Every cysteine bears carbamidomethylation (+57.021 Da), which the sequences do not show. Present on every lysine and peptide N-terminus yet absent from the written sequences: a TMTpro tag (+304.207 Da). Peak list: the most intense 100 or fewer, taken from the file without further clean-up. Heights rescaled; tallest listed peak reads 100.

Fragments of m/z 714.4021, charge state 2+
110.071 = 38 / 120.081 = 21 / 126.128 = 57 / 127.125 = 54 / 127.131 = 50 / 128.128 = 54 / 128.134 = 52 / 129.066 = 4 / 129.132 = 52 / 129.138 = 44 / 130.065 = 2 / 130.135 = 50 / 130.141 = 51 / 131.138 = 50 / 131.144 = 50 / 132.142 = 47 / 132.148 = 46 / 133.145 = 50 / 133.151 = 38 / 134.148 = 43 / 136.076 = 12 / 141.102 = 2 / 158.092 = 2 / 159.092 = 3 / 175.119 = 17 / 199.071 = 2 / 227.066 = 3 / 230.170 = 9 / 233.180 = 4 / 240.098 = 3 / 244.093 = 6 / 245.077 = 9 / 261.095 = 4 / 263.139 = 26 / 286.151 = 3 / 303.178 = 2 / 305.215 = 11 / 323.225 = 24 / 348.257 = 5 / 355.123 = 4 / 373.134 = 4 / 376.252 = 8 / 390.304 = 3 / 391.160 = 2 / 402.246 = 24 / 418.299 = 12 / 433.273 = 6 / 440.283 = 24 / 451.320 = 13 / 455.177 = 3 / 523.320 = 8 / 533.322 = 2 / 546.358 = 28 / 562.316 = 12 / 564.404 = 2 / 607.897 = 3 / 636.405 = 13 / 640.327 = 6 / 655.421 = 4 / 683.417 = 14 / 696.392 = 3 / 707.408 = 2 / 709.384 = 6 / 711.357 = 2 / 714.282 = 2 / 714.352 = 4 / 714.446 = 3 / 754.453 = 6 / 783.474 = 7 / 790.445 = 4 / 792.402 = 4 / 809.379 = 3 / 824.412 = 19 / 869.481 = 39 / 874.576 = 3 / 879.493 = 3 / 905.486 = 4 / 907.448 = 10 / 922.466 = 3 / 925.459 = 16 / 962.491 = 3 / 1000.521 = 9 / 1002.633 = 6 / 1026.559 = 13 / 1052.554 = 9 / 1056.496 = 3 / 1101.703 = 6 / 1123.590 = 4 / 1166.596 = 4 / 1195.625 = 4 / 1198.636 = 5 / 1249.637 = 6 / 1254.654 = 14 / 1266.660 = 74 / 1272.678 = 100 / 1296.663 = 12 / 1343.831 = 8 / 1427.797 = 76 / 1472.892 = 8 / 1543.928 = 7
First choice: AFLFQDVQR (confident, 99%)
Molecular formula: C60[13C]7H103N15[15N]2O17 | Monoisotopic mass: 1426.7893 Da | Intensity explained: 59% | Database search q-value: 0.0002 | Source protein: Protein kinase C-binding protein NELL1 (Nell1, Q62919) | Organism: Rattus norvegicus
Peak labels:
175.119: y1
303.178: y2
402.246: y3
792.402: y6
905.486: y7
1052.554: y8
376.252: b1
523.320: b2
636.405: b3
783.474: b4
1026.559: b6
158.092: y1-NH3
286.151: y2-NH3
348.257: a1
1427.797: parent
120.081: imm F
305.215: intact tag
126.128: tag reporter
127.125: tag reporter
127.131: tag reporter
128.128: tag reporter
128.134: tag reporter
129.132: tag reporter
129.138: tag reporter
130.135: tag reporter
130.141: tag reporter
131.138: tag reporter
131.144: tag reporter
132.142: tag reporter
132.148: tag reporter
133.145: tag reporter
133.151: tag reporter
134.148: tag reporter

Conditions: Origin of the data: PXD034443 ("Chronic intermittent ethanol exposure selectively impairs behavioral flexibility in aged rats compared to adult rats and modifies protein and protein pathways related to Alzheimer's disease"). Sample species: Rattus norvegicus. Experimental condition: material: hippocampus; time: young adult (8 weeks old at start); tmt mix: ethanol gavage and water gavage rats; fraction: 13. The sample was digested using trypsin. Analysis was carried out on Q Exactive HF.